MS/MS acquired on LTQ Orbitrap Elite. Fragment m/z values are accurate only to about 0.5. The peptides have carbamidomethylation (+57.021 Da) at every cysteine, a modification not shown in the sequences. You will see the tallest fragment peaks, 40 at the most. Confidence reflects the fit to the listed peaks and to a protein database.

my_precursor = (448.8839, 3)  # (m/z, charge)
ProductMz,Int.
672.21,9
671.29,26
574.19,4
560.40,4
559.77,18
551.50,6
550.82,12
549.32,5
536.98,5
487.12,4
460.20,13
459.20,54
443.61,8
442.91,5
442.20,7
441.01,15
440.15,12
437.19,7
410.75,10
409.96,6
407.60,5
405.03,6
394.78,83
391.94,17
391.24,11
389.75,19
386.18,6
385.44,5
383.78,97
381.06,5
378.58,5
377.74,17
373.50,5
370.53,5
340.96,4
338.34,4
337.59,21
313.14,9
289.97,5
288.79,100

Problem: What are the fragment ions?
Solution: 288.79 b_5-H3PO4++ | 313.14 b_2 | 337.59 b_5++ | 386.18 b_6++ | 394.78 b_7-H3PO4++ | 410.75 y_7-H2O++ | 443.61 b_7++ | 459.20 y_4 | 460.20 y_4 13C | 549.32 b_9++ | 550.82 b_10-H3PO4++ | 574.19 y_5 | 671.29 y_6 | 672.21 y_6 13C

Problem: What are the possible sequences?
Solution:
1. RRPPS[+79.9663]PDPNTK (secure)

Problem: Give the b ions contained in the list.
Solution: b2, b5, b6, b7 and b9.

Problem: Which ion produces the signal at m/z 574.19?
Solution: Identity of m/z 574.19: y_5 - the last 5 residues (DPNTK), charge 1+.

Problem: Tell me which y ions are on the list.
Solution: y4, y5 and y6.

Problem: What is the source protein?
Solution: Spectrin beta chain, non-erythrocytic 1 (Sptbn1, Q62261), residues 2098 to 2108.